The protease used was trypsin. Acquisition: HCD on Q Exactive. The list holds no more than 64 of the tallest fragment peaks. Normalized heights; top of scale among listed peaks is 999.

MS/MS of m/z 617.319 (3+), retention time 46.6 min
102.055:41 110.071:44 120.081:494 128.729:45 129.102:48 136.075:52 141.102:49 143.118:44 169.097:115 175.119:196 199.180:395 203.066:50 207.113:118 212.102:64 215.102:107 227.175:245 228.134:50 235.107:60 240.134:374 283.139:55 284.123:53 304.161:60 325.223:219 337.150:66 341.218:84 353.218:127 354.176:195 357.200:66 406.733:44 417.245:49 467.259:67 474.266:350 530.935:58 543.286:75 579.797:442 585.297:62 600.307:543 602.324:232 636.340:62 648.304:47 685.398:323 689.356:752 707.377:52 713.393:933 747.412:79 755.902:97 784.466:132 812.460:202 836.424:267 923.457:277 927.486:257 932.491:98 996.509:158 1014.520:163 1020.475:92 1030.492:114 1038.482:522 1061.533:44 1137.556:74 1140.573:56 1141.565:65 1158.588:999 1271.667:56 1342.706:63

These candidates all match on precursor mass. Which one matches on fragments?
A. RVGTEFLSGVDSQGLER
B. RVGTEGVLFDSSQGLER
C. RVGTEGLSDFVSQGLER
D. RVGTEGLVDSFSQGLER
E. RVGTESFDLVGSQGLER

Which one? D, RVGTEGLVDSFSQGLER. How many b and y ions match? 7 for A, 11 for B, 11 for C, 18 for D and 7 for E.

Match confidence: 0.99
Ion assignments: immonium E 102.06, b(2)-NH3++ 120.08, y(1)+ 175.12, int DS 203.07, int SF-CO 207.11, int VD 215.10, int SF 235.11, y(2)+ 304.16, b(7)++ 357.20, b(8)++ 406.73, y(3)+ 417.25, y(4)+ 474.27, b(5)+ 543.29, y(5)-NH3+ 585.30, b(6)+ 600.31, y(5)+ 602.32, a(7)+ 685.40, y(6)+ 689.36, b(7)+ 713.39, a(8)+ 784.47, b(8)+ 812.46, y(7)+ 836.42, y(8)+ 923.46, b(9)+ 927.49, b(10)-H2O+ 996.51, b(10)+ 1014.52, y(9)-H2O+ 1020.48, y(9)+ 1038.48, y(10)+ 1137.56